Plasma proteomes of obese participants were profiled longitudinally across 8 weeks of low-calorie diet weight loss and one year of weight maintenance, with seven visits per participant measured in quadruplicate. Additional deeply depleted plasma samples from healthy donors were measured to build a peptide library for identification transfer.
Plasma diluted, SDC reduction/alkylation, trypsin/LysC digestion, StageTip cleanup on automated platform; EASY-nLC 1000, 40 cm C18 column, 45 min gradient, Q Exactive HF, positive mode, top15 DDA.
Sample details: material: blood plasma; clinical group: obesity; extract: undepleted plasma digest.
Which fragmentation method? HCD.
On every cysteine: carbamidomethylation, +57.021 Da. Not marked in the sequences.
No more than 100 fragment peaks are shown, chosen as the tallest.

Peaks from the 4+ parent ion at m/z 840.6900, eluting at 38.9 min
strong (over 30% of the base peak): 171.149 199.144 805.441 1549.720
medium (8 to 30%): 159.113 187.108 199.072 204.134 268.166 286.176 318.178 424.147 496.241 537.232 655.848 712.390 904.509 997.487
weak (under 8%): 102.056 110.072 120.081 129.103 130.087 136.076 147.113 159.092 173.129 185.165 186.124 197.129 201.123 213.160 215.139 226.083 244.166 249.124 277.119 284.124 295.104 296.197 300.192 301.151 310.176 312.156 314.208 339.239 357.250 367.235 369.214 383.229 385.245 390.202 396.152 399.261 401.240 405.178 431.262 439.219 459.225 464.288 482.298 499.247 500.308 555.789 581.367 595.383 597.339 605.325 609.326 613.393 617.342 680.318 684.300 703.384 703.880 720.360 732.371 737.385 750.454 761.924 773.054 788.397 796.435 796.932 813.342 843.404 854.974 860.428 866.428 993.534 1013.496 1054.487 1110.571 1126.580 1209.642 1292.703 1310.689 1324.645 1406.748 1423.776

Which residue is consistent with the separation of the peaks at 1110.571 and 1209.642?
A difference of 99.071 is observed; it matches valine (V), residue mass 99.068.

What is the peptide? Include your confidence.
* KPREEQYNSTYRVVSVLTVLHQDWLNGK, 0.90

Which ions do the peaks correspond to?
102.06 Imm-E
110.07 Imm-H
129.10 y1-H2O+
130.09 y1-NH3+
136.08 Imm-Y
147.11 y1+
159.09 Imm-W
186.12 y2-H2O+
187.11 y2-NH3+
204.13 y2+
268.17 internal VVS-H2O
286.18 internal VVS
296.20 internal VLT-H2O
300.19 internal SVL
301.15 y3-NH3+
314.21 internal VLT
318.18 y3+
385.25 internal VVSV
399.26 internal VSVL
401.24 internal SVLT
431.26 y4+
499.25 y8++
555.79 y9++
605.33 y10++
617.34 y5+
655.85 y11++
703.38 y12-H2O++
703.88 y12-NH3++
712.39 y12++
732.37 y6+
761.92 y13++
796.44 y14-H2O++
796.93 y14-NH3++
805.44 y14++
843.40 y7-NH3+
854.97 y15++
860.43 y7+
904.51 y16++
997.49 y8+
1110.57 y9+
1209.64 y10+
1310.69 y11+
1406.75 y12-NH3+
1423.78 y12+